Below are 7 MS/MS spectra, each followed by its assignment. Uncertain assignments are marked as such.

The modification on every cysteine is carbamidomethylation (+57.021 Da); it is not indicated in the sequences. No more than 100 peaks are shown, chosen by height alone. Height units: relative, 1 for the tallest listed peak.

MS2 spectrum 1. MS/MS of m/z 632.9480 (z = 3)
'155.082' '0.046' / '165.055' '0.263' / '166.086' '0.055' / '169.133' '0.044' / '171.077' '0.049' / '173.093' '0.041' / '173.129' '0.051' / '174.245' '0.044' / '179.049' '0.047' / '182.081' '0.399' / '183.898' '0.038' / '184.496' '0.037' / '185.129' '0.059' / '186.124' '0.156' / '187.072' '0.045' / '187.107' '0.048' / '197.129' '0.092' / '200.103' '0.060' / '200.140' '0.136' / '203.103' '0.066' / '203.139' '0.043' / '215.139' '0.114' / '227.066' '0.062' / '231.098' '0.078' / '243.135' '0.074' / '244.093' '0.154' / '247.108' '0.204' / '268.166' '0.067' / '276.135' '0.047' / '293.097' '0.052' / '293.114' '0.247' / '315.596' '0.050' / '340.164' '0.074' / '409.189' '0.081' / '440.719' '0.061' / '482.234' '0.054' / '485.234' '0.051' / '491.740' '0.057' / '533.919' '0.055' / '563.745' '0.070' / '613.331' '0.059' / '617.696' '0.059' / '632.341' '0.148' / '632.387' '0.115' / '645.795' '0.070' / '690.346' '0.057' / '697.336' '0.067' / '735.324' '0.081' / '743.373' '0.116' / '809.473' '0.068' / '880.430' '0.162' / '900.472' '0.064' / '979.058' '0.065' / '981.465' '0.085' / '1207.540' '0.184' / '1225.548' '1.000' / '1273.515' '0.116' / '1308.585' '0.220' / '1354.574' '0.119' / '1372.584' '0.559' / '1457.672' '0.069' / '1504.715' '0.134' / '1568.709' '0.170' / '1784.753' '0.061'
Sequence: VSGVREDHTEDM[Oxidation]LTEY [90%]
Peak assignments: y1 182.081, b2 187.107, internal-LT-H2O 197.129, internal-TE-CO 203.103, internal-LT 215.139, internal-TE 231.098, y2-H2O 293.114, b8²⁺ 440.719, b9-H2O²⁺ 482.234, b7 743.373, b8 880.430, b11-H2O 1207.540, b11 1225.548, b12-CH4SO 1308.585, b12-H2O 1354.574, b12 1372.584, b14-H2O 1568.709

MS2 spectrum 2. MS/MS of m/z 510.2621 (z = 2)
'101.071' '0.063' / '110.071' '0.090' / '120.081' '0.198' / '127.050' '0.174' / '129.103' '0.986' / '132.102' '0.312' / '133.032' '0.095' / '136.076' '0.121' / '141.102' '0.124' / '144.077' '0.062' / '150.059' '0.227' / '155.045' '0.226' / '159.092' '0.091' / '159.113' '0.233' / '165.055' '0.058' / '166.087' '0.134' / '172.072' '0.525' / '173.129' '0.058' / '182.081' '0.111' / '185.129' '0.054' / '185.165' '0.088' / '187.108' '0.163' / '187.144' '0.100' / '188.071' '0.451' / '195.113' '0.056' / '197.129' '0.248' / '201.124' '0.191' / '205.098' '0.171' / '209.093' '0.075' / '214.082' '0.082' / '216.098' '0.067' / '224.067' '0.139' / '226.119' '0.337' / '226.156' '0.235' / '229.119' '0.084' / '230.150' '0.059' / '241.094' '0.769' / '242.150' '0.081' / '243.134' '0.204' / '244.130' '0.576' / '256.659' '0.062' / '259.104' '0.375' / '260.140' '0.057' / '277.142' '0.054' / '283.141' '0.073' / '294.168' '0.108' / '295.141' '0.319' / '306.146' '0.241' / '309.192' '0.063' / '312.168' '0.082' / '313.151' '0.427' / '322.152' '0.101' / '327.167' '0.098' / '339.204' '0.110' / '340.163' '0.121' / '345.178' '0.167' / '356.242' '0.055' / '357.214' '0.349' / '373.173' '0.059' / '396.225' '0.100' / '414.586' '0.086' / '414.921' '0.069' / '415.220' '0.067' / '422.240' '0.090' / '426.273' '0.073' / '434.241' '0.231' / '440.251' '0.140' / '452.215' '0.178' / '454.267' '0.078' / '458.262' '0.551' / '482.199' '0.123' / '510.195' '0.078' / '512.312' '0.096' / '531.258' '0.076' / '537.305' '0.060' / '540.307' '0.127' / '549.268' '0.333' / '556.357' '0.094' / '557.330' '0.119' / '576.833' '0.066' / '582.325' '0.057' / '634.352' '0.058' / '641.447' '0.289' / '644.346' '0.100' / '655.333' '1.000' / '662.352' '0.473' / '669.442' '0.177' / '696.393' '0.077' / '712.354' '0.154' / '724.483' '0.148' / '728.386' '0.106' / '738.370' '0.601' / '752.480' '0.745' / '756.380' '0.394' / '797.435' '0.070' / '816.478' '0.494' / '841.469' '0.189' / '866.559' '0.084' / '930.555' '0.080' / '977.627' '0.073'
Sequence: GNSVIDKTW [99%]
Peak assignments: a2 144.077, b2-NH3 155.045, immonium W 159.092, b2 172.072, y1 205.098, b3-H2O 241.094, b3 259.104, y2 306.146, b4-H2O 340.163, y3 434.241, y4-H2O 531.258, y4 549.268, y5-H2O 644.346, y5 662.352

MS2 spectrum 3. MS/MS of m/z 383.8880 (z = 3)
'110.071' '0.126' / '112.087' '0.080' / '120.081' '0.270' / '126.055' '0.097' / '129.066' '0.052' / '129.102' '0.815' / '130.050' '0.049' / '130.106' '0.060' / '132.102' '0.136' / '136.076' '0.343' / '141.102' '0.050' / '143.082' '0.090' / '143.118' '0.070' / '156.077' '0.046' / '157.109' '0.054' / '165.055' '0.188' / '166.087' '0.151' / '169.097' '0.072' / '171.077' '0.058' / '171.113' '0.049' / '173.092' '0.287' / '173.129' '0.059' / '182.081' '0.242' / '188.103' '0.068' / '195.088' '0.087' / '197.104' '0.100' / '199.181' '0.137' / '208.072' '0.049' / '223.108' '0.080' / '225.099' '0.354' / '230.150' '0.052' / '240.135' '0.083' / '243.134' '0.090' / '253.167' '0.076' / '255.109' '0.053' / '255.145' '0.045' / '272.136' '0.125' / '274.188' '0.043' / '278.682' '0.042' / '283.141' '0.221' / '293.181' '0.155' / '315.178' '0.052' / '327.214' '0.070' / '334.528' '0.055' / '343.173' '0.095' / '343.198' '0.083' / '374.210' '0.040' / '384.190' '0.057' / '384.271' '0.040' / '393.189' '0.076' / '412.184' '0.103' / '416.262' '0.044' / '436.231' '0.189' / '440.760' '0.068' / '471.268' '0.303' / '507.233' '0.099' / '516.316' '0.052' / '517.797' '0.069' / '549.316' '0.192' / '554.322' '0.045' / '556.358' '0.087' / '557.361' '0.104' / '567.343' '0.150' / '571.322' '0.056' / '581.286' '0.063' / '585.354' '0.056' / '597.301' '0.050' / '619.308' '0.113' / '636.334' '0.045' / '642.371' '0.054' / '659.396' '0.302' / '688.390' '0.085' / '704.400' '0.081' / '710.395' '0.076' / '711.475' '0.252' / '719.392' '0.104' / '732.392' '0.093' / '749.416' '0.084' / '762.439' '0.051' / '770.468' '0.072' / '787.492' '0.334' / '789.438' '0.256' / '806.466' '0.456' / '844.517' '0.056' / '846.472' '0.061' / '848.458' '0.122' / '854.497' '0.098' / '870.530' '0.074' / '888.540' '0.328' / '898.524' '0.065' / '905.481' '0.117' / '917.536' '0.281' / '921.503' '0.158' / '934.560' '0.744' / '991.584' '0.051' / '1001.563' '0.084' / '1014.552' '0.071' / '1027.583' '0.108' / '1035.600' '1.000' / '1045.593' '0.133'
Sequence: NTKTRLGRGF [98%]
Peak assignments: immonium R-NH3 112.087, immonium F 120.081, y1 166.087, a2 188.103, y2 223.108, internal-RLG 327.214, y4 436.231, y5 549.316, y6-NH3 688.390, y7-NH3 789.438, y7 806.466, y8-NH3 917.536, y8 934.560, y9 1035.600

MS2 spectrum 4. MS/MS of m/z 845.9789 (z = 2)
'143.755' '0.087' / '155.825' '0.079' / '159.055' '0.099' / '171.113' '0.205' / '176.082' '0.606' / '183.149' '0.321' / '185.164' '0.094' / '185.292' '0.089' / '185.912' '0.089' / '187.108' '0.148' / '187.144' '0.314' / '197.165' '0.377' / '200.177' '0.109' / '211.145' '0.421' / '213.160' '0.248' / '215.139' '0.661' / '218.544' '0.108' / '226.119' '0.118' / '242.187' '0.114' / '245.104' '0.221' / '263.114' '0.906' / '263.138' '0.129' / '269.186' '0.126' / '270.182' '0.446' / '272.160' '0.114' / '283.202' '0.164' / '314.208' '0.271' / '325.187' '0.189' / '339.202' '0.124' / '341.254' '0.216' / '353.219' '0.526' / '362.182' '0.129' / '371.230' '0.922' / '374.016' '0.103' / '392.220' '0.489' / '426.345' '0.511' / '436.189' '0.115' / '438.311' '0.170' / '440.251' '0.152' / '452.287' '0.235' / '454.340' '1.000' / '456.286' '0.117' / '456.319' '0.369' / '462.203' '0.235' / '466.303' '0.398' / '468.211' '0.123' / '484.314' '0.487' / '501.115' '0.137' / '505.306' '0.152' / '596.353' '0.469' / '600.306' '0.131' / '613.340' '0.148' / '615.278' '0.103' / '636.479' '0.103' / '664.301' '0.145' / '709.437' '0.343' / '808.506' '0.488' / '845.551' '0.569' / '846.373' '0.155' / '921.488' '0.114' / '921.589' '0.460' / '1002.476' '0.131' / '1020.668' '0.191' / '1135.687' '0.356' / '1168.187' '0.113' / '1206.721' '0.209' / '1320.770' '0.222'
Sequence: not identified

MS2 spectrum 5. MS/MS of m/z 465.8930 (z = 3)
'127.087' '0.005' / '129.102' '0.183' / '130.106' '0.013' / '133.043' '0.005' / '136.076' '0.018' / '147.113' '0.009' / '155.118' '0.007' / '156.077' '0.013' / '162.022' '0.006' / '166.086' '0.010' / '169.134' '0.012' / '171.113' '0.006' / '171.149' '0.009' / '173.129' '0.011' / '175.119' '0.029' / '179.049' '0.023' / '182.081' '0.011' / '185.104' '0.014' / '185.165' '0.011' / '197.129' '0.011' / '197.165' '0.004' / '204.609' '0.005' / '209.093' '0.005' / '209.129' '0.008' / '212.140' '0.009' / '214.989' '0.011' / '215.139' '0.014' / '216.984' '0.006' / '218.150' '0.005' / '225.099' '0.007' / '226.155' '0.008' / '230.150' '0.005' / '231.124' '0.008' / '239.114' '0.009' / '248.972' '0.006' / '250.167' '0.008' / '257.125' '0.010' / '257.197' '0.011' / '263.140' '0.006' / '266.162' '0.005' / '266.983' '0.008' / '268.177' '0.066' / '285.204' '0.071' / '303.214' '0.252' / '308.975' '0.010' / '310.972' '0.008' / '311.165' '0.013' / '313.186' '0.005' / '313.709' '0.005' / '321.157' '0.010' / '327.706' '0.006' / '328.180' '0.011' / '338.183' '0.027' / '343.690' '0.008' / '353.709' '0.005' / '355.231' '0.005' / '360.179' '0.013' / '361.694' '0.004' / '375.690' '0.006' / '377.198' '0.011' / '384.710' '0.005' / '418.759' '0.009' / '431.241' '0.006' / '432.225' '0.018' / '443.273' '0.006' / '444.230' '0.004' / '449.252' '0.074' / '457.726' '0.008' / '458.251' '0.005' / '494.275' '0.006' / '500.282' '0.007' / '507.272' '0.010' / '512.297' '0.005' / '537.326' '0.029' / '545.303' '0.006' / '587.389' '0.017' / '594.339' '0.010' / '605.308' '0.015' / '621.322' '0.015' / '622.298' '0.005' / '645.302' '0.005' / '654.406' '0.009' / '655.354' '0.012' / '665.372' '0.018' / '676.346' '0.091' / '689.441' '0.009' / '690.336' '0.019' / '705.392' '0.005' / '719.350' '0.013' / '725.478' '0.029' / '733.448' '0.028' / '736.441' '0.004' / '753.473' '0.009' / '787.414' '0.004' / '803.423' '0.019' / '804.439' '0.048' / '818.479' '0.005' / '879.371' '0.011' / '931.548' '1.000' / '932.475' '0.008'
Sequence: none found

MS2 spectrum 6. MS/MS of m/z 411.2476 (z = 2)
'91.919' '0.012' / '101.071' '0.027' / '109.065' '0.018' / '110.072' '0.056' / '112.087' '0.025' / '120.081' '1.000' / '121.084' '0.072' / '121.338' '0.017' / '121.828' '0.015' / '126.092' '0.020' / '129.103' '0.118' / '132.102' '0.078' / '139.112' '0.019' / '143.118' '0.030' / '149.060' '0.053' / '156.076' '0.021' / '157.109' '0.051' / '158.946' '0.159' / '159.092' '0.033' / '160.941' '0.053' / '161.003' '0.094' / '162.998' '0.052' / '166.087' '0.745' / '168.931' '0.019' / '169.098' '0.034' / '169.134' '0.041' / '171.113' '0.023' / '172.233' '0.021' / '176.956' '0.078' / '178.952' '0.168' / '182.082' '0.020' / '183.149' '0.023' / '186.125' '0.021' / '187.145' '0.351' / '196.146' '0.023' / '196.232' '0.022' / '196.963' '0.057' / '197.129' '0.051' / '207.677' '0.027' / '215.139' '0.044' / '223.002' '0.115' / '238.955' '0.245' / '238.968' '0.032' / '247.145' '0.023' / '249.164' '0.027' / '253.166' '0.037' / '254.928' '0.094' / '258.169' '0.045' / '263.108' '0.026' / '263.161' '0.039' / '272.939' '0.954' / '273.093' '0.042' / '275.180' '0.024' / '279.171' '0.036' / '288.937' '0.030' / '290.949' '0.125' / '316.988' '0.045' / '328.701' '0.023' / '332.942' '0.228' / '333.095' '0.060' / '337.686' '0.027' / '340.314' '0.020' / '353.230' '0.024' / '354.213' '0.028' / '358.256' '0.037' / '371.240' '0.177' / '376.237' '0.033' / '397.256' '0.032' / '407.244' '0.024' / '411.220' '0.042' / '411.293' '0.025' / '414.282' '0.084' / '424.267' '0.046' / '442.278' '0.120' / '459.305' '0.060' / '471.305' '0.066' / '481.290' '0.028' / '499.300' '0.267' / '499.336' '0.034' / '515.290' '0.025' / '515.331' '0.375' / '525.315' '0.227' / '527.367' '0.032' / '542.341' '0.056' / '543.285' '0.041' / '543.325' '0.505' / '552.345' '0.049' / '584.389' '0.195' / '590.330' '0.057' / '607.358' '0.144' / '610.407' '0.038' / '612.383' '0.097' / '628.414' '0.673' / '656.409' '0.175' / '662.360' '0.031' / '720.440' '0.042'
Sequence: TIRATLF [90%]
Peak assignments: immonium R-NH3 112.087, immonium F 120.081, immonium F iso1 121.084, y1 166.087, a2 187.145, b2-H2O 197.129, b2 215.139, b5-H2O²⁺ 263.161, y2 279.171, b3-H2O 353.230, b3-NH3 354.213, b3 371.240, a4 414.282, b4-H2O 424.267, b4 442.278, a5 515.331, b5-H2O 525.315, b5 543.325, y5-NH3 590.330, y5 607.358, a6 628.414, b6 656.409, y6 720.440

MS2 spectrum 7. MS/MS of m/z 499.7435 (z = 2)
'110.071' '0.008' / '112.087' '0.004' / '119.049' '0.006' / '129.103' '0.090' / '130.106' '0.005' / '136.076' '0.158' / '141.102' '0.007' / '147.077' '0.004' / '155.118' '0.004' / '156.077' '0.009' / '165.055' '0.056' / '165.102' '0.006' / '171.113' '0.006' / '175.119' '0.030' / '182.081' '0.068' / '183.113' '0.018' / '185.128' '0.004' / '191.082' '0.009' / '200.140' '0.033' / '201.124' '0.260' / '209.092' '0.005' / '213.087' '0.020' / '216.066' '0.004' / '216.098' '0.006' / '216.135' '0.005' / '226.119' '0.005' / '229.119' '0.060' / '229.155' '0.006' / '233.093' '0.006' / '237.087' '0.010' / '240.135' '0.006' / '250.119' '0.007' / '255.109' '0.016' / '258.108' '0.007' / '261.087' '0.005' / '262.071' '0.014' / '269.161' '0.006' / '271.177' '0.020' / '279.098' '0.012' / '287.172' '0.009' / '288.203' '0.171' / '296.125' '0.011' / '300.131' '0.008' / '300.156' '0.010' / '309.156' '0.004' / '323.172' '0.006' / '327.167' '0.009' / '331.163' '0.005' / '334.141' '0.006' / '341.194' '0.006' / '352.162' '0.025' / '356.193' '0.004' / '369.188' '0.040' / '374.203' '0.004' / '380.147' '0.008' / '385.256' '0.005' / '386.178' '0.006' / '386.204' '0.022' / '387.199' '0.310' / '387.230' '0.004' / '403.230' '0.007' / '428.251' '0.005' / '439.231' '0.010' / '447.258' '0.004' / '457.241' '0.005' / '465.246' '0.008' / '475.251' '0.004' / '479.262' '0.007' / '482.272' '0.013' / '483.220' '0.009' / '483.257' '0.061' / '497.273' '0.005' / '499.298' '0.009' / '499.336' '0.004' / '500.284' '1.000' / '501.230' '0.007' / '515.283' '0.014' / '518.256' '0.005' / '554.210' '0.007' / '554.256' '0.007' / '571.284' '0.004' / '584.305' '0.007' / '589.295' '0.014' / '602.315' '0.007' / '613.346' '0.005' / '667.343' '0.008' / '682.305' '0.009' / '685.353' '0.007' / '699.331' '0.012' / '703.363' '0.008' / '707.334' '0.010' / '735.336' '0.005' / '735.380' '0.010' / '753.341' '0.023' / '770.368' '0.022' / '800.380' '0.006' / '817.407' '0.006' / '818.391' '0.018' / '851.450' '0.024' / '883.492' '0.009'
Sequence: DLAKSSTNY [98%]
Peak assignments: immonium Y 136.076, y1 182.081, a2 201.124, b2 229.119, internal-AKS-H2O 269.161, y2-NH3 279.098, internal-AKS 287.172, y2 296.125, b3 300.156, internal-AKSS 374.203, y3-NH3 380.147, b4 428.251, b5-H2O 497.273, b5 515.283, y5-NH3 554.210, b6-H2O 584.305, b6 602.315, y6-NH3 682.305, b7-H2O 685.353, y6 699.331, b7 703.363, y7-NH3 753.341, y7 770.368, b8-NH3 800.380, b8 817.407

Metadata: Taxonomy: Caenorhabditis elegans. Protease for the digest: chymotrypsin.